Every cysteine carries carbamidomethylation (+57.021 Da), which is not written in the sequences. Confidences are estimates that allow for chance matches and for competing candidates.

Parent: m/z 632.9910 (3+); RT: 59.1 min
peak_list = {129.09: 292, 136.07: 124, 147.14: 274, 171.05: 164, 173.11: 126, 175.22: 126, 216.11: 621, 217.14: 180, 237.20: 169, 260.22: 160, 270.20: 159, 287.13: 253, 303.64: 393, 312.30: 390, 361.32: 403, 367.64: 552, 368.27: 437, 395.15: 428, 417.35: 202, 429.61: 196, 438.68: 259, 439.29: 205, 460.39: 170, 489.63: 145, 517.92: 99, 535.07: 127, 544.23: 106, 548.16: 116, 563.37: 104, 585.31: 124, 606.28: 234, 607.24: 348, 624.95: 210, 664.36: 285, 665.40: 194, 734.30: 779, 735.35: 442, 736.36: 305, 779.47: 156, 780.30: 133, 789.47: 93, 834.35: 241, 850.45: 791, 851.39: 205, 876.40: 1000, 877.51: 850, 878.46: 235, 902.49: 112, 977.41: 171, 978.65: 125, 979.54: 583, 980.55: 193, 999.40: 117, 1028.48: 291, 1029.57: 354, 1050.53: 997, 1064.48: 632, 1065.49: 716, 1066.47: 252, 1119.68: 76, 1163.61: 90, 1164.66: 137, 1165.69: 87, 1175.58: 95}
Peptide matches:
- HVTGPNQVSTPDTFQIR, confident
Share of listed intensity explained: 34%
Taxon: Danio rerio
Order not shown by the fragments: H1-V2, T3-G4, P5-N6, F14-I16
Peak annotations: {"y1": 175.22, "b2": 237.20, "y2-H2O": 270.20, "b6++": 303.64, "b7++": 367.64, "b4": 395.15, "b8++": 417.35, "y7++": 438.68, "y8++": 489.63, "y4": 563.37, "b6": 606.28, "y5": 664.36, "b7": 734.30, "b7 13C": 735.35, "y6": 779.47, "y7": 876.40, "y8": 977.41, "y9": 1064.48, "y10": 1163.61}

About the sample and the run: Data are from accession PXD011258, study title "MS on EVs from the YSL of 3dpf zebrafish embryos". The sample was obtained from Danio rerio. The proteins were cleaved with trypsin. Instrument used: LTQ Orbitrap. Fragmentation used: HCD. Expect fragment mass errors of up to 0.5 m/z.